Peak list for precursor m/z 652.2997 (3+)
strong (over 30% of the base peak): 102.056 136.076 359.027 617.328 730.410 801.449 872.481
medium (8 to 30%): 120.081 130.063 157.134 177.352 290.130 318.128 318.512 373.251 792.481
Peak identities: y5 at 617.328, y6 +I at 730.410, y7 +A at 801.449, y8 +A at 872.481, b2 +MW at 318.128, a2 at 290.130, immonium E at 102.056, immonium Y at 136.076
Candidate: MWTYENEEAAIE[+14.0157]DALR 0.20; MWTYENEEAAIED[+14.0157]ALR 0.10; MWTYENEEAAIEDALR[+14.0157] 0.10
Localization is not certain.
Measured neutral mass: 1953.877 Da

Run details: The sample is from Bacillus subtilis subsp. subtilis str. 168. Recorded for this sample: strain: 168. Protein digestion was performed with trypsin. Acquired on Q Exactive.